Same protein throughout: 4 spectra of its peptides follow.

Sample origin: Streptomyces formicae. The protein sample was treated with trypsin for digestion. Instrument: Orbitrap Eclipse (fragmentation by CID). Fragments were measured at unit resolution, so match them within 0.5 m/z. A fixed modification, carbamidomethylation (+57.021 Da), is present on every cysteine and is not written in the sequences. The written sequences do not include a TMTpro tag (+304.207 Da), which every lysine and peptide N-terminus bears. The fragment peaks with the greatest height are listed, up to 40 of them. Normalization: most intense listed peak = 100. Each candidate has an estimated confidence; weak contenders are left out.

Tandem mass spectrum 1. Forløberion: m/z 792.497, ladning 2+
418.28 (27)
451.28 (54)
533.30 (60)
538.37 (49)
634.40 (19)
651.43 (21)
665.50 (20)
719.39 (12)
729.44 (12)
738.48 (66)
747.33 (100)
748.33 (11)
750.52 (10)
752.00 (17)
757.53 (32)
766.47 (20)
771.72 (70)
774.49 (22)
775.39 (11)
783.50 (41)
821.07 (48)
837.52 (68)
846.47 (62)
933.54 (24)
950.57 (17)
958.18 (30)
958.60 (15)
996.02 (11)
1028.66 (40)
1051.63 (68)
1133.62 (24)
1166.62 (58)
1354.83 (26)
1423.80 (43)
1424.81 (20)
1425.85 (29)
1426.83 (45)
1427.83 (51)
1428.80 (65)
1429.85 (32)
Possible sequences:
  IDTIVSLSK, probability 99%
Identified fragments: 418.28 is b1, 451.28 is y1, 533.30 is b2, 538.37 is y2, 634.40 is b3 or y3-17, 651.43 is y3, 719.39 is a4, 729.44 is b4-18, 738.48 is y4, 747.33 is b4, 748.33 is b4 M+1, 783.50 is parent-18^2, 837.52 is y5, 846.47 is b5, 933.54 is b6, 950.57 is y6, 1051.63 is y7, 1133.62 is b8, 1166.62 is y8

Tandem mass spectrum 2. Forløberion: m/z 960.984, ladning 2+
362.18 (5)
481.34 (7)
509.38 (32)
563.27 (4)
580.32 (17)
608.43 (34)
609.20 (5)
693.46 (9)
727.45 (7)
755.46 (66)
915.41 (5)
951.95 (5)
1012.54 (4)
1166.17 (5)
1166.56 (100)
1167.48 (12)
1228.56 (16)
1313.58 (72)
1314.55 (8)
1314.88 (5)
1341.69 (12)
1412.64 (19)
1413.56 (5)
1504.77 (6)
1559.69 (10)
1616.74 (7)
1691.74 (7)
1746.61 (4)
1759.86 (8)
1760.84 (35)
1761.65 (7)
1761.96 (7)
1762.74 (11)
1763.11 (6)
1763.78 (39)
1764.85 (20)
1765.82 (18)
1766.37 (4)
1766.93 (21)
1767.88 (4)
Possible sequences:
  GFVFPCSEIYGGQR, probability 99%
Identified fragments: 362.18 is b1, 481.34 is a2, 509.38 is b2, 563.27 is y5-17, 580.32 is y5, 608.43 is b3, 693.46 is y6, 727.45 is a4, 755.46 is b4, 951.95 is parent-18^2, 1012.54 is b6, 1166.56 is y10, 1167.48 is y10 M+1, 1228.56 is b8, 1313.58 is y11, 1314.55 is y11 M+1, 1341.69 is b9, 1412.64 is y12, 1413.56 is y12 M+1, 1504.77 is b10, 1559.69 is y13

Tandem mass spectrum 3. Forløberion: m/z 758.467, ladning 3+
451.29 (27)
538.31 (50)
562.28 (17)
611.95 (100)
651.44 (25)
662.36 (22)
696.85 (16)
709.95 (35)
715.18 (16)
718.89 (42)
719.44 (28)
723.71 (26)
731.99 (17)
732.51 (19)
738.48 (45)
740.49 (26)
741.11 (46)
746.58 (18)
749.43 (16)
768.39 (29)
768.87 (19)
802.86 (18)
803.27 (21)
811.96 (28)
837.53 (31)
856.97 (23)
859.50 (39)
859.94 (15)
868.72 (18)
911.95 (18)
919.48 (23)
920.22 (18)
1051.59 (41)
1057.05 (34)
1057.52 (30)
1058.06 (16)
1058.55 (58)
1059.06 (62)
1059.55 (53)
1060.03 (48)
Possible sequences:
  AADKIDTIVSLSK, probability 99%
Identified fragments: 451.29 is y1, 538.31 is y2, 562.28 is b3, 611.95 is b6^2, 651.44 is y3, 662.36 is b7^2, 709.95 is b8-18^2, 718.89 is b8^2, 738.48 is y4, 768.39 is b9^2, 811.96 is b10^2, 837.53 is y5, 856.97 is y10^2, 859.50 is b11-18^2, 868.72 is b11^2, 911.95 is b12^2, 1051.59 is y7

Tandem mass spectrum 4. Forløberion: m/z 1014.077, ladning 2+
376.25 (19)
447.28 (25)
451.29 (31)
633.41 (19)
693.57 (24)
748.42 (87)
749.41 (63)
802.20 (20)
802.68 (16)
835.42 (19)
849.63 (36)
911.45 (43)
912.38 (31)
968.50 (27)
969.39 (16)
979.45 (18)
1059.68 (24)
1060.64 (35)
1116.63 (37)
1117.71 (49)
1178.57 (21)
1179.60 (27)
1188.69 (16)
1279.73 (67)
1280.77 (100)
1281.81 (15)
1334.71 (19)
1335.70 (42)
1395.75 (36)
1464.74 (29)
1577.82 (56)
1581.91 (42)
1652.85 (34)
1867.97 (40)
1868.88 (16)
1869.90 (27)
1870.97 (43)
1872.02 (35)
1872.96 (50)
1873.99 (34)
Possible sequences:
  AAWDYGPLGVELK, probability 99%
Identified fragments: 376.25 is b1, 447.28 is b2, 451.29 is y1, 633.41 is b3, 693.57 is y3, 748.42 is b4, 849.63 is y5, 911.45 is b5, 912.38 is b5 M+1, 968.50 is b6, 969.39 is b6 M+1, 1059.68 is y7, 1116.63 is y8, 1178.57 is b8, 1279.73 is y9, 1334.71 is b10

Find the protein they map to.
Glycine--tRNA ligase (glyQS, A0A291Q815).

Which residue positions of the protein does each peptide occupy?
AADKIDTIVSLSK (2-14), IDTIVSLSK (6-14), GFVFPCSEIYGGQR (17-30), AAWDYGPLGVELK (31-43).

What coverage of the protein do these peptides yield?
The protein has 460 residues and they cover 40 of them (9%).